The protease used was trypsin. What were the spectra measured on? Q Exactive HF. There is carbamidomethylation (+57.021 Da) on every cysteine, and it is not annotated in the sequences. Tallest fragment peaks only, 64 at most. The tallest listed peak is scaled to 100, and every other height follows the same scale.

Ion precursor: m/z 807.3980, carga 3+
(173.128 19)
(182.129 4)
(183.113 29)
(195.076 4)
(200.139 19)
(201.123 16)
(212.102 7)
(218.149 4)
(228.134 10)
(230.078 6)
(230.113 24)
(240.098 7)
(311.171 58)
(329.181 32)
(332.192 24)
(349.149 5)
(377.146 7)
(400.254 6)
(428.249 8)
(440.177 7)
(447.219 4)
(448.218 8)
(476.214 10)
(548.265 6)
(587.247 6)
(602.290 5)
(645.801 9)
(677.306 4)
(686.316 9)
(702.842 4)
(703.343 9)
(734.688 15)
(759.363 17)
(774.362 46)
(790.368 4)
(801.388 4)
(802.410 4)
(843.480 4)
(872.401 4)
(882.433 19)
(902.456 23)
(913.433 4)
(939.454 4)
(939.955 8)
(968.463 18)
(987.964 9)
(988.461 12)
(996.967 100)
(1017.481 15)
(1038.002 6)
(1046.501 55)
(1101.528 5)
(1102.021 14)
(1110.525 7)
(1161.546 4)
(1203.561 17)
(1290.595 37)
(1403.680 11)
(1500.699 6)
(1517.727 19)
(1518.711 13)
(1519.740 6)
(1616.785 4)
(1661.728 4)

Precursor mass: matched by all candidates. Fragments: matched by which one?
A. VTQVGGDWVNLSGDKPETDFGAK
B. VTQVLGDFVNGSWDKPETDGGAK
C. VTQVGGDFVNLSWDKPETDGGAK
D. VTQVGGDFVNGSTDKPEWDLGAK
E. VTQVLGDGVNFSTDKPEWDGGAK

Answer: C
b and y ions with a match: 11 for A, 21 for B, 26 for C, 17 for D and 14 for E.

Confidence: very high, 99%
Peak labels: 173.128 is a2+, 183.113 is b2-H2O+, 200.139 is y2-H2O+, 201.123 is b2+, 212.102 is internal TQ-H2O, 218.149 is y2+, 228.134 is internal QV, 230.078 is internal GGD, 230.113 is internal TQ, 311.171 is b3-H2O+, 329.181 is b3+, 332.192 is y4+, 377.146 is internal GGDF, 400.254 is a4+, 428.249 is b4+, 447.219 is y5+, 476.214 is internal DFVN, 548.265 is y6+, 602.290 is y11++, 645.801 is y12++, 677.306 is y7+, 759.363 is y14++, 774.362 is y8+, 801.388 is parent-H2O+++, 882.433 is y16++, 902.456 is y9+, 939.955 is y17++, 968.463 is y18++, 987.964 is y19-H2O++, 988.461 is y19-NH3++, 996.967 is y19++, 1046.501 is y20++, 1101.528 is y21-H2O++, 1102.021 is b21++, 1110.525 is y21++, 1203.561 is y11+, 1290.595 is y12+, 1403.680 is b13+, 1500.699 is b14-H2O+, 1517.727 is y14+, 1518.711 is b14+, 1616.785 is y15+